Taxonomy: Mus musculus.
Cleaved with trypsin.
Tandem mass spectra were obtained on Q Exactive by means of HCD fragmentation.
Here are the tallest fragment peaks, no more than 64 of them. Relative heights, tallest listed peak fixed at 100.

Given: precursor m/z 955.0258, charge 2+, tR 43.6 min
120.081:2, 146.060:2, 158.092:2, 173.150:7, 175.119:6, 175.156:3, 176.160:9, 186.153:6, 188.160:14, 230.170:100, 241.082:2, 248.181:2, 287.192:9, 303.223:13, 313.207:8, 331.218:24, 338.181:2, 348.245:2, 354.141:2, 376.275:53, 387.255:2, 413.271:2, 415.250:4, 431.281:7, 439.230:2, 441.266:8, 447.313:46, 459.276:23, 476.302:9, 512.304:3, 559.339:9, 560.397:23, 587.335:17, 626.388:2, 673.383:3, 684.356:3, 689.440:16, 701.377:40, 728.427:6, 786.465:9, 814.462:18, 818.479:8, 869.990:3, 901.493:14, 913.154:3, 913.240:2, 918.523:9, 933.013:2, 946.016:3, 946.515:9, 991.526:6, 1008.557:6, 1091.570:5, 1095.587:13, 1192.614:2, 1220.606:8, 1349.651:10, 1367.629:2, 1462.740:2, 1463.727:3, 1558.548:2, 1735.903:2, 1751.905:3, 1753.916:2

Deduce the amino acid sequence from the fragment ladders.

Neutral precursor mass: 1908.037 Da, from m/z 955.0258 at charge 2+.

With water plus a proton (19.018) as the starting point, the y ladder from the C-terminus reads:
y1 376.275: +357.257 = K(+229.16)
y2 447.313: +71.038 = A
y3 560.397: +113.084 = L/I
y4 689.440: +129.043 = E
y5 818.479: +129.039 = E
y6 1008.557: +190.078 = W(+3.99)
y7 1095.587: +87.030 = S
Beyond the last y ion, up to the whole peptide (MH+): 813.46 = a gap (residues unknown)

We read the b series from the N-terminus, starting from a proton (1.007):
b1 331.218: +330.211 = T with the terminal +229.16
b2 459.276: +128.058 = Q
b3 587.335: +128.059 = Q
b4 701.377: +114.042 = N
b5 814.462: +113.085 = L/I
b6 901.493: +87.031 = S
b7 1091.570: +190.077 = W(+3.99)
b8 1220.606: +129.036 = E
b9 1349.651: +129.045 = E
b10 1462.740: +113.089 = L/I
Spacing between the final b ion and MH+ minus water: 428.29 = possibly A + K(+229.16)

Assigned peptide (tmt)-TQQNLSW(kyn)EEIAK(tmt), theoretical mass 1908.036 Da. Caveat: nothing in these steps tells L from I.

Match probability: 90%
Fragment matches: 230.170 cleaved tag, 303.223 a1, 331.218 b1, 376.275 y1, 431.281 a2, 441.266 b2-18, 447.313 y2, 459.276 b2, 559.339 a3, 560.397 y3, 587.335 b3, 673.383 a4, 684.356 b4-17, 689.440 y4, 701.377 b4, 786.465 a5, 814.462 b5, 818.479 y5, 901.493 b6, 946.016 precursor-18^2+, 946.515 precursor-17^2+, 991.526 y6-17, 1008.557 y6, 1091.570 b7, 1095.587 y7, 1192.614 a8, 1220.606 b8, 1349.651 b9, 1462.740 b10